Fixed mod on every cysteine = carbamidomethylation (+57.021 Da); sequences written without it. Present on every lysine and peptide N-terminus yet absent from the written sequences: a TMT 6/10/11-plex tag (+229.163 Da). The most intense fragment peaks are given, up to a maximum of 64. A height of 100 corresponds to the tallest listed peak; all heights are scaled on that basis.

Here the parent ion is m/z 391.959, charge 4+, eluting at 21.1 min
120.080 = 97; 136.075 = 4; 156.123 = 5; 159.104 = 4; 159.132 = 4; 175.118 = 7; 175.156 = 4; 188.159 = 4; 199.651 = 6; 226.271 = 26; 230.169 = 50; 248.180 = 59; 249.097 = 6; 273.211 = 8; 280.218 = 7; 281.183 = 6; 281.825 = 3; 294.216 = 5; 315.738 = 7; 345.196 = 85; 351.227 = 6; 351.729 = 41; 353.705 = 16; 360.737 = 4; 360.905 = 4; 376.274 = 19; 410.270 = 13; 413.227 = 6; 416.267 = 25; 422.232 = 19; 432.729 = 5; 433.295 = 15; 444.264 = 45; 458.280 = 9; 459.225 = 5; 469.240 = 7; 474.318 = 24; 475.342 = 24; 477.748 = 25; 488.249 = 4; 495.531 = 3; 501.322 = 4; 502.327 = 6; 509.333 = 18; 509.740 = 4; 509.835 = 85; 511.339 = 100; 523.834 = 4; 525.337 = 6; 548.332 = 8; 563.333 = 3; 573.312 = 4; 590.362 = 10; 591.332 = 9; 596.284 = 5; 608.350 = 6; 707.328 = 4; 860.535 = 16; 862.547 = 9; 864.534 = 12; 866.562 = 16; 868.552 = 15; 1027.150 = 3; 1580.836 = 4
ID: DLDQCRDGK, confident
Mods: only the fixed ones | Molecular formula: C58[13C]8H111N17[15N]2O22S | Theoretical neutral mass: 1563.8081 Da | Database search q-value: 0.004 | Protein match: Protein S100-A10 (S100A10, P60903) | Species: Homo sapiens | Order taken from the database: D3-Q4, C5-D7
Ion assignments: 345.196 is b1, 230.169 is tag ion, 416.267 is y2-NH3, 376.274 is y1, 433.295 is y2, 458.280 is b2, 432.729 is y5++, 488.249 is y6-NH3++

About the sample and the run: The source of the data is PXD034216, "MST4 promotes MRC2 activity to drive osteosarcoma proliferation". Origin (species): Homo sapiens. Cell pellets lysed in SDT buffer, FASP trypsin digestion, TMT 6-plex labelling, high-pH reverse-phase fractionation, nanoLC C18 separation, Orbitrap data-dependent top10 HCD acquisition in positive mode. Enzyme used for proteolysis: trypsin. The spectra come from Orbitrap Fusion, and fragmentation was by HCD.